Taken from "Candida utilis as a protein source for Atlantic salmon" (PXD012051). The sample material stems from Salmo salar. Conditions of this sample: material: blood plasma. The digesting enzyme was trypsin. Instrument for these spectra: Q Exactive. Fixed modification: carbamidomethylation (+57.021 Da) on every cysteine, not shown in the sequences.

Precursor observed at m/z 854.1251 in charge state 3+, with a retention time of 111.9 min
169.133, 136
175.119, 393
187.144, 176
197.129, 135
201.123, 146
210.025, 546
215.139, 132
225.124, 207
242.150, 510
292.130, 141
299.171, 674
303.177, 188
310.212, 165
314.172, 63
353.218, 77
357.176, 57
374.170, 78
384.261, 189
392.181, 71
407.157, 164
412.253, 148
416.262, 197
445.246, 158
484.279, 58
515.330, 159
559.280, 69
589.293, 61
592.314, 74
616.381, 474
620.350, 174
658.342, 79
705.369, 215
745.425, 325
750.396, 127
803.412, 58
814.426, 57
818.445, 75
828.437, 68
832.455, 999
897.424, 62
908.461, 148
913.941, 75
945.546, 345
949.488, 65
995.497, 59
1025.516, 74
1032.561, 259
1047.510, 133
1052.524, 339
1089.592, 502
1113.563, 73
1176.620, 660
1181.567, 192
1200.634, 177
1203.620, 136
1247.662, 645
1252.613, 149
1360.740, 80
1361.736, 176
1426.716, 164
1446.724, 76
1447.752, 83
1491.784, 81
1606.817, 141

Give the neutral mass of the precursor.
It is 2559.353 Da, since (m/z − 1.00728) × 3 gives that value.

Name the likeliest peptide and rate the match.
IQGIVDVTKDMIASGSLSETVIQR (0.99)

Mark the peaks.
y1 = 175.119; internal-VT = 201.123; b2-NH3 = 225.124; b2 = 242.150; b3 = 299.171; y2 = 303.177; internal-VDV = 314.172; a4 = 384.261; b4 = 412.253; y3 = 416.262; y4 = 515.330; b11-NH3(2+) = 592.314; y5 = 616.381; y6 = 745.425; y7 = 832.455; y8 = 945.546; y19(2+) = 1025.516; y9 = 1032.561; y10 = 1089.592; y11 = 1176.620; b11 = 1200.634; y12 = 1247.662; y13 = 1360.740; y14 = 1491.784; y15 = 1606.817

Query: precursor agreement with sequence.
Calc. m/z 854.1265, error -1.7 ppm.

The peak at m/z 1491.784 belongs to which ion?
Assignment for m/z 1491.784: y14, i.e. the last 14 residues (MIASGSLSETVIQR), charge 1+.

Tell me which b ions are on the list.
b2, b3, b4 and b11.

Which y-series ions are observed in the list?
y1, y2, y3, y4, y5, y6, y7, y8, y9, y10, y11, y12, y13, y14, y15 and y19.